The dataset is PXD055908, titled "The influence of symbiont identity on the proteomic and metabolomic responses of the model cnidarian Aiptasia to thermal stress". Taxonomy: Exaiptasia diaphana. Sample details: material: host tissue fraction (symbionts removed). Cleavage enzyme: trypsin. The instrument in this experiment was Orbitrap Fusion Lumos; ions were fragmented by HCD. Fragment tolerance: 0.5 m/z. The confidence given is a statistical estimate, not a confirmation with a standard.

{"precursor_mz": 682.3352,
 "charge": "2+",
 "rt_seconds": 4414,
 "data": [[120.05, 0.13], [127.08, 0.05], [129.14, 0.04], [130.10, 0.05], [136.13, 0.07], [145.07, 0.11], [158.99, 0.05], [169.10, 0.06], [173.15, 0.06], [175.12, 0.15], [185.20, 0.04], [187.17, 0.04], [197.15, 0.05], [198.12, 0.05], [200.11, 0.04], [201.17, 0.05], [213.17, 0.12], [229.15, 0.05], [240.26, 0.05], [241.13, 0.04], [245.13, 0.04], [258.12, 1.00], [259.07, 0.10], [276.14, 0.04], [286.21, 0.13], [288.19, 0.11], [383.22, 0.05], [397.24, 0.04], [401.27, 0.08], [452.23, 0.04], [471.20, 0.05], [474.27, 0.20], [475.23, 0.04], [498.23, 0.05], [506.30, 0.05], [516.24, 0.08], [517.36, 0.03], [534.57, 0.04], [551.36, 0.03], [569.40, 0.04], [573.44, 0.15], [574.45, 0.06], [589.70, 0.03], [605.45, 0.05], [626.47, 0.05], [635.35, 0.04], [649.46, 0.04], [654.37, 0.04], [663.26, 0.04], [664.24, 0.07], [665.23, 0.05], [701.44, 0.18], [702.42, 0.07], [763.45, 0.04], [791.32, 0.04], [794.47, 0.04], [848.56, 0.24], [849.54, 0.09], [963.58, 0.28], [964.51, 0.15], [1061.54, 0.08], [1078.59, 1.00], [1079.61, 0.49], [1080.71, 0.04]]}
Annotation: 120.05 is F immonium | 145.07 is a1 | 173.15 is b1 | 175.12 is y1 | 258.12 is a2 | 286.21 is b2 | 288.19 is y2 | 383.22 is b3-18 | 401.27 is b3 | 474.27 is y3 | 475.23 is y3+i | 498.23 is b4-18 | 516.24 is b4 | 517.36 is b4+i | 573.44 is y4 | 574.45 is y4+i | 635.35 is a5 | 663.26 is b5 | 701.44 is y5 | 702.42 is y5+i | 791.32 is b6 | 848.56 is y6 | 849.54 is y6+i | 963.58 is y7 | 964.51 is y7+i | 1061.54 is y8-17 | 1078.59 is y8 | 1079.61 is y8+i
Peptide call: (+57.02)-DLDDFQVWLR
Estimated probability: 55%
Competing matches: D(+57.02)LDDFQVWLR 30%
The site of the modification is ambiguous.